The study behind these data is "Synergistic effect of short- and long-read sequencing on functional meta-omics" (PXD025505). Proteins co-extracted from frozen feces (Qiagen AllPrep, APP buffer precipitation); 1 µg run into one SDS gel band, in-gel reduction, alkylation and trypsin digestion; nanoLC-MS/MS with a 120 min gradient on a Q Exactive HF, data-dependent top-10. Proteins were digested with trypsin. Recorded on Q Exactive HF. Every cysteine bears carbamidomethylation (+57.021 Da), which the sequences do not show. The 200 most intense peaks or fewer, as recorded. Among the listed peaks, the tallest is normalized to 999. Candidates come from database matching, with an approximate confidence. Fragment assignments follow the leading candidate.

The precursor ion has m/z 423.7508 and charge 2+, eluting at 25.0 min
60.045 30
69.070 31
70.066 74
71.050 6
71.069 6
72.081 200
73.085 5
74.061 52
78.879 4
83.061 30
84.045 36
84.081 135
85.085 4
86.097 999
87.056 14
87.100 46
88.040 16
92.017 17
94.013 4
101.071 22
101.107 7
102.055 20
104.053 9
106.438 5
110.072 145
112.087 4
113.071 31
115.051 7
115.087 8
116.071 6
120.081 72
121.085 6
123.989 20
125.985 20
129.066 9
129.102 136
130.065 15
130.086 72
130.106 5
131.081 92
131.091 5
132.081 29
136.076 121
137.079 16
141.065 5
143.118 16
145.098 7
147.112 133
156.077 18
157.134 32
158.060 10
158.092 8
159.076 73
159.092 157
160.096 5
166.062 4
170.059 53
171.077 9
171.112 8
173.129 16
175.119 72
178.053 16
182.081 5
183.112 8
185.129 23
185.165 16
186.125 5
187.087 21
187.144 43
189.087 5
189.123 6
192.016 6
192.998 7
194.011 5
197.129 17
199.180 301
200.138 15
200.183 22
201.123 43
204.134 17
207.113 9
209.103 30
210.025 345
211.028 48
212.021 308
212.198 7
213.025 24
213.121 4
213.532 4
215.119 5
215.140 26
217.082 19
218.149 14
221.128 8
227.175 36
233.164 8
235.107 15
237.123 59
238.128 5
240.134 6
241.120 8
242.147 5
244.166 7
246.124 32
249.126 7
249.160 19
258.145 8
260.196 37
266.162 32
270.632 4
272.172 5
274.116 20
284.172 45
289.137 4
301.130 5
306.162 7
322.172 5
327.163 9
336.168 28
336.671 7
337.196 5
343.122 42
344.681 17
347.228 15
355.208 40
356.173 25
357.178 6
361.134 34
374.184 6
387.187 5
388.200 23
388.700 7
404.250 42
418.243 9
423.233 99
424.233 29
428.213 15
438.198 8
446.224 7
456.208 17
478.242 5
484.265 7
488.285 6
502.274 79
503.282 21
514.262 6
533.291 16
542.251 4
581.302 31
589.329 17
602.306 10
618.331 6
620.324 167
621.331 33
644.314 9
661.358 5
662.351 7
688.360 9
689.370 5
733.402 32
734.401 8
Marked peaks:
60.045 → immonium S
84.045 → immonium E-18
84.081 → immonium K-17
85.085 → immonium K-17 M+1
86.097 → immonium L/I
87.100 → immonium L/I M+1
101.107 → immonium K
102.055 → immonium E
129.102 → y1-18
130.086 → y1-17
130.106 → y1-18 M+1
131.091 → y1-17 M+1
147.112 → y1
199.180 → a2
200.183 → a2 M+1
227.175 → b2
258.145 → y5-18(2+)
260.196 → y2
347.228 → y3
361.134 → internal SEGS
387.187 → internal ISEG
404.250 → y4
533.291 → y5
620.324 → y6
621.331 → y6 M+1
733.402 → y7
734.401 → y7 M+1
Best candidate: IISEGSIK - high
Theoretical neutral mass: 845.4858 Da; Precursor mass error: +1.4 ppm; Share of listed intensity explained: 40%; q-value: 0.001